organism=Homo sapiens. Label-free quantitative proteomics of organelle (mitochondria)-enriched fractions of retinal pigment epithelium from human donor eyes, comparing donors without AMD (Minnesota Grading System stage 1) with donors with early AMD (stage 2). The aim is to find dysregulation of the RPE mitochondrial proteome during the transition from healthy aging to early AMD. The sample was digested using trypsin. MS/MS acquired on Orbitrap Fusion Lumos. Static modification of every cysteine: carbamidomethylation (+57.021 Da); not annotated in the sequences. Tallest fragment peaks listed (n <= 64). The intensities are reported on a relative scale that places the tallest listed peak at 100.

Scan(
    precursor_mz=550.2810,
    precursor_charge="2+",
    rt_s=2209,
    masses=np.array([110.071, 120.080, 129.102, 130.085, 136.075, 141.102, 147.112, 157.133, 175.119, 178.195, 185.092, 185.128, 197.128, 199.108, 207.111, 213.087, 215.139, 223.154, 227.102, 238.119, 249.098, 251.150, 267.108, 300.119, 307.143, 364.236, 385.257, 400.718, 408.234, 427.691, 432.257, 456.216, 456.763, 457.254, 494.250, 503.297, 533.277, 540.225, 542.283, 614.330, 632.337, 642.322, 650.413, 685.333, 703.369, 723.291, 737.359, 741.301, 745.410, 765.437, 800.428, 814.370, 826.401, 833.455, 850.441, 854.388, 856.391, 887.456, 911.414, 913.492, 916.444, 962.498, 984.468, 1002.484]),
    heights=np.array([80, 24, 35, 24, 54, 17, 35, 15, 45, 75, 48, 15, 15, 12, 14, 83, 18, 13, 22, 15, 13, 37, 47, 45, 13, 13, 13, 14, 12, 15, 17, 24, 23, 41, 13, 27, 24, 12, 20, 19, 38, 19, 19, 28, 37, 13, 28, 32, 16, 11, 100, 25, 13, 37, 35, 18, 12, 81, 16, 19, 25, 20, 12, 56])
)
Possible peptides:
#1 HEICSNLVK | 99%
Modified residues: only the fixed ones | Matched intensity: 21% | Cleavages seen: 6 of 8 | Protein: ADP-ribosylation factor-like protein 6-interacting protein 1 (ARL6IP1, Q15041) | Residues: 106-114 | Organism: Homo sapiens | Residues the ladder does not order: I3-C4, S5-N6
Fragment ions: 110.071 -> Imm-H; 267.108 -> b2; 833.455 -> y7; 147.112 -> y1; 129.102 -> y1-H2O; 741.301 -> b6; 130.085 -> y1-NH3; 962.498 -> y8; 854.388 -> b7; 427.691 -> b7^2+; 723.291 -> b6-H2O; 249.098 -> b2-H2O; 540.225 -> b4